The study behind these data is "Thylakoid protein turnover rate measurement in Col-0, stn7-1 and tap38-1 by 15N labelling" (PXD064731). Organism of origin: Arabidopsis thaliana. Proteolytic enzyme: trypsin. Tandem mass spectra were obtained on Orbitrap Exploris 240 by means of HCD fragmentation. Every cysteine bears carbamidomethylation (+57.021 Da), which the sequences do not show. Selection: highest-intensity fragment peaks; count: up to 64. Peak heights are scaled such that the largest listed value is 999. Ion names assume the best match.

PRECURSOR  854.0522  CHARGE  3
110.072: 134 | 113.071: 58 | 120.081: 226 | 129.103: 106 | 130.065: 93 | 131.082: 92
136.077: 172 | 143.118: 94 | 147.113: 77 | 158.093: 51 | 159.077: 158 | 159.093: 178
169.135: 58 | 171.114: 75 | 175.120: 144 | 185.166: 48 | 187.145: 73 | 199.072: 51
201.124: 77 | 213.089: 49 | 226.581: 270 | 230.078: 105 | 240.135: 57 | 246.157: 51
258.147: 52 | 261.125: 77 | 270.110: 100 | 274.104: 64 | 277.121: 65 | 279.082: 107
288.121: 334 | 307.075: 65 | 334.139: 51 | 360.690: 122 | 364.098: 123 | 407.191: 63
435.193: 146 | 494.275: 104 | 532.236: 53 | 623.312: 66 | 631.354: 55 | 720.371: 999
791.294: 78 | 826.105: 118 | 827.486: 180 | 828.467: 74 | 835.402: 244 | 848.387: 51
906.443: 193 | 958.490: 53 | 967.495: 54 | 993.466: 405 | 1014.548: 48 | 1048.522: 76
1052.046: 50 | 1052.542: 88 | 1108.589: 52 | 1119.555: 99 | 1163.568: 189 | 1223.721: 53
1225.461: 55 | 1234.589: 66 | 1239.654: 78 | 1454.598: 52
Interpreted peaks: y1 +R (175.12), y2 +A (246.16), y4 +TF (494.28), y5 +E (623.31), y6 +P (720.37), y6^2 (360.69), y7 +D (835.40), y8 +A (906.44), y9 +S (993.47), y11 +GL (1163.57), y12 +A (1234.59), b2 +TG (159.08), b3 +E (288.12), b4 +F (435.19), b5 +P (532.24), b11 (1225.46), b14 +TAG (1454.60), y1-NH3 (158.09), b3-H2O (270.11), a2 (131.08), precursor-NH3^3 (848.39), internal GL-CO (143.12), internal GL (171.11), internal LS (201.12), internal DP (213.09), internal GLS-H2O (240.14), internal GLS (258.15), internal SAD (274.10), internal EF (277.12), internal GEF (334.14), imm. F (120.08), imm. Y (136.08), imm. W (159.09)
Best hit: TGEFPGDYGWDTAGLSADPETFAR, probability 99%
Precursor error: +6.2 ppm
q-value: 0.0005
Neutral mass: 2559.135 Da